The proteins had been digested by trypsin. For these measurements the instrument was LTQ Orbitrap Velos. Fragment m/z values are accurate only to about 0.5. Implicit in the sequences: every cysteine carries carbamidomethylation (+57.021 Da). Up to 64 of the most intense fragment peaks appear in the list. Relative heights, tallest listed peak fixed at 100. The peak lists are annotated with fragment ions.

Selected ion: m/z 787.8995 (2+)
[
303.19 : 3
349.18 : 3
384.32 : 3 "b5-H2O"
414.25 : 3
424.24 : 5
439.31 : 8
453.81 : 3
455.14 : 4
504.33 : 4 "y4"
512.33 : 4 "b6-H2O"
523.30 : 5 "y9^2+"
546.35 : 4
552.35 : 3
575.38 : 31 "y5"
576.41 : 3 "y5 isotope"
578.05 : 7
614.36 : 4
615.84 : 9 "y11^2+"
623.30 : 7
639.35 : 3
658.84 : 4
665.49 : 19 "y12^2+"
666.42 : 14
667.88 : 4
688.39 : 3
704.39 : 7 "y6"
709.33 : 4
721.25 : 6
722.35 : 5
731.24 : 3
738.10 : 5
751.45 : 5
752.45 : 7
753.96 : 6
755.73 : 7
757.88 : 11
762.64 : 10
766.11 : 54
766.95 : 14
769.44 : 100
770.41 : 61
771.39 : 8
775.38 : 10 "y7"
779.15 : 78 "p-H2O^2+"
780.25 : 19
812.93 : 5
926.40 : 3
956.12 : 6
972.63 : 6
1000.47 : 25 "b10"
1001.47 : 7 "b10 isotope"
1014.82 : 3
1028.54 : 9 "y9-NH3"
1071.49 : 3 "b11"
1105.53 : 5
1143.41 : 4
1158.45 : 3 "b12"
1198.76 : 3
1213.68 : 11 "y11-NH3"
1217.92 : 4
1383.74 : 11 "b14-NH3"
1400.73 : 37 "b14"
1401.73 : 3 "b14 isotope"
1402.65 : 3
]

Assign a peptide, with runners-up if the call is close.
TGSVGQNRAEASLER
P(correct): 99%